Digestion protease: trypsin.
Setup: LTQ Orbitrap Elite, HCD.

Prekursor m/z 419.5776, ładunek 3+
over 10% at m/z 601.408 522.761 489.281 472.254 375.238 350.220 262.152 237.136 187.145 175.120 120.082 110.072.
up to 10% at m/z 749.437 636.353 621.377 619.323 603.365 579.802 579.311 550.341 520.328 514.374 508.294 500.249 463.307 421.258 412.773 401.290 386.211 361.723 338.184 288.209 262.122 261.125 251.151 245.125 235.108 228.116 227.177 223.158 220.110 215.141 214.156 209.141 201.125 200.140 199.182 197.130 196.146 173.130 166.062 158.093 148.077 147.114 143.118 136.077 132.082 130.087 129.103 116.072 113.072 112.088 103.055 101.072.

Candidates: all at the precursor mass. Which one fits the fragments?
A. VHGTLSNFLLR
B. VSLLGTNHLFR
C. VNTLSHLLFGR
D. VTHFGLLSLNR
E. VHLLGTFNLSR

Candidate E. Per candidate, the matched b and y ions number 5 for A, 1 for B, 1 for C, 4 for D and 10 for E.

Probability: 99%
Interpreted peaks: {"imm(H)": 110.07, "imm(R-NH3)": 112.09, "imm(F)": 120.08, "y(1)-NH3": 158.09, "internal LS-CO": 173.13, "y(1)": 175.12, "internal LL-CO": 199.18, "internal LS": 201.13, "a(2)": 209.14, "internal HL-CO": 223.16, "internal LL": 227.18, "b(2)": 237.14, "y(2)-NH3": 245.13, "internal HL": 251.15, "internal FN": 262.12, "y(2)": 262.15, "b(3)": 350.22, "y(3)": 375.24, "internal HLLG": 421.26, "b(4)": 463.31, "y(4)-NH3": 472.25, "y(4)": 489.28, "b(5)": 520.33, "b(6)-H2O": 603.37, "y(5)-NH3": 619.32, "b(6)": 621.38, "y(5)": 636.35}